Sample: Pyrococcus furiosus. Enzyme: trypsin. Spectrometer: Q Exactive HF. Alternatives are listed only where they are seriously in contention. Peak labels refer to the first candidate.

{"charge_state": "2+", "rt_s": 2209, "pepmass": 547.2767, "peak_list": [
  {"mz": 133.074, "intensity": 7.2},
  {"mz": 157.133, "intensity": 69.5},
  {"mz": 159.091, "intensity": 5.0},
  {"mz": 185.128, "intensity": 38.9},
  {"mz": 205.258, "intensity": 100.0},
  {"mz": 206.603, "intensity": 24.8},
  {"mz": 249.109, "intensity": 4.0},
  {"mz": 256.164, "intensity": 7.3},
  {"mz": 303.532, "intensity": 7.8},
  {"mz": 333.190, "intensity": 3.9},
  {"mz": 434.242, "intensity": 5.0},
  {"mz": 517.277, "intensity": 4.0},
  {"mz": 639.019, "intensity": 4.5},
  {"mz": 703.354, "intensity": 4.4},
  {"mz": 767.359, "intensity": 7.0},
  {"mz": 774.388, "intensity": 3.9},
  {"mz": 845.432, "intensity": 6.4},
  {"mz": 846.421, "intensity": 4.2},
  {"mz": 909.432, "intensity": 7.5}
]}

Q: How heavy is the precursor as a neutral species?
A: The neutral mass is 1092.539 Da, from (m/z − 1.00728) × 2.

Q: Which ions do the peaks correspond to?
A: 333.190 y2 +WK, 434.242 y3 +T, 767.359 y5 +WM(ox), 909.432 y7 +AA, 185.128 b2 +AL, 256.164 b3 +A, 517.277 y4-64, 703.354 y5-64, 845.432 y7-64, 157.133 a2, 159.091 imm W

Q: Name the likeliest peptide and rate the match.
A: {"ALAAWM(ox)TWK": "near certain, 98%"}

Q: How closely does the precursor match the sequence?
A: Taking 547.2786 as the calculated m/z, the error equals -3.5 ppm.

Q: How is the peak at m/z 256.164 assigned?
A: m/z 256.164 is labelled b3, which refers to the first 3 residues (ALA), charge 1+.